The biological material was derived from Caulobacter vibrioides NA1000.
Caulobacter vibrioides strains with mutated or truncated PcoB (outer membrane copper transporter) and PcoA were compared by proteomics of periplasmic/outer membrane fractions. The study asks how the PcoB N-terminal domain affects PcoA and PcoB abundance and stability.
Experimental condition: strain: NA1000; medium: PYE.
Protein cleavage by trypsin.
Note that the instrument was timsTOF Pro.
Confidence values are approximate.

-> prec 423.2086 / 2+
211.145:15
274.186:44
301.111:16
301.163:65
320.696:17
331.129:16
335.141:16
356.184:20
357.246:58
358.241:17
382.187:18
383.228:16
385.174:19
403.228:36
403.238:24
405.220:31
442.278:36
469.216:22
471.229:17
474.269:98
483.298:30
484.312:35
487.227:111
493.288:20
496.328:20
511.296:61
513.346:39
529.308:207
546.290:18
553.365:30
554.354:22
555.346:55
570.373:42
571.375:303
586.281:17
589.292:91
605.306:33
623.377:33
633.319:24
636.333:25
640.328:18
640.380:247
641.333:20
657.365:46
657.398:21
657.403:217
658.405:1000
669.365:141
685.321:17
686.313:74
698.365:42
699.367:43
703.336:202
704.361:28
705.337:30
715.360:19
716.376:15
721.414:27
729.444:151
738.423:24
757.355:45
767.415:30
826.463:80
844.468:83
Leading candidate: AANDAEVR, probability 90%
PTMs: none
Calculated monoisotopic mass: 844.4039 Da
Error: -1.5 ppm
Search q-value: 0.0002
Source protein: Thioredoxin reductase (CCNA_03013, A0A0H3CAI8)
Organism: Caulobacter vibrioides
Precursor neutral mass: 844.403 Da
Ions assigned:
- 274.186: y2
- 403.228: y3
- 474.269: y4
- 589.292: y5
- 703.336: y6
- 685.321: y6-H2O
- 686.313: y6-NH3
Likely interfering peptide: DASGRPLK, 2+, precursor 422.24. Ions: y3 357.246, b5 487.227, y4 513.346, y5 570.373, y6 657.403